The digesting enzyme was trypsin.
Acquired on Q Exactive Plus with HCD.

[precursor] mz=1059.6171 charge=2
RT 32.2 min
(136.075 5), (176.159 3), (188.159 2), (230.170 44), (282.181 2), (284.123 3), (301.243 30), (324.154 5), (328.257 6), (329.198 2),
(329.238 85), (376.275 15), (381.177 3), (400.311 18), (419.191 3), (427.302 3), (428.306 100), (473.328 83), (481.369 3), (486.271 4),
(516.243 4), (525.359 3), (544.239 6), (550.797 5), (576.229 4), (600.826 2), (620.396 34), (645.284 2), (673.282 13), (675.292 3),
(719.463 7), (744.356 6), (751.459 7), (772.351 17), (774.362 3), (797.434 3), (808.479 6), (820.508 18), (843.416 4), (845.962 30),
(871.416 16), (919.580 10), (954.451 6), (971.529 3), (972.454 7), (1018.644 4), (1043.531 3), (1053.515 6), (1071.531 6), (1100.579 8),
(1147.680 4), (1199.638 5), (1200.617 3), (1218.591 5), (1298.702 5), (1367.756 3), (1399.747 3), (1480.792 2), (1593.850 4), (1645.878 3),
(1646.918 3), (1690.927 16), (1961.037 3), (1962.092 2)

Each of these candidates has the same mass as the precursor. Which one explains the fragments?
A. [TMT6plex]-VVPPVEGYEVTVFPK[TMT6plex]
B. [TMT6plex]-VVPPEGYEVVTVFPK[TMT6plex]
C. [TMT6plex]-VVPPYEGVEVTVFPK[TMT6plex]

Candidate B, [TMT6plex]-VVPPEGYEVVTVFPK[TMT6plex]. The number of matched b and y ions is 17 for A, 24 for B and 19 for C.

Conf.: high
Marked peaks: y1 = 376.275 | y2 = 473.328 | y3 = 620.396 | y4 = 719.463 | y5 = 820.508 | y6 = 919.580 | y7 = 1018.644 | y8 = 1147.680 | y10 = 1367.756 | y12 = 1593.850 | y12 2+ = 797.434 | y13 = 1690.927 | y13 2+ = 845.962 | b1 = 329.238 | b2 = 428.306 | b3 = 525.359 | b5 = 751.459 | b6 = 808.479 | b7 = 971.529 | b8 = 1100.579 | b9 = 1199.638 | b10 = 1298.702 | b11 = 1399.747 | b13 = 1645.878 | a1 = 301.243 | a2 = 400.311 | int. PEG = 284.123 | int. PPE = 324.154 | int. PPEG = 381.177 | int. PPEGY = 544.239 | int. PEGYE = 576.229 | int. PPEGYE = 673.282 | int. PEGYEV = 675.292 | imm(Y) = 136.075 | intact tag = 230.170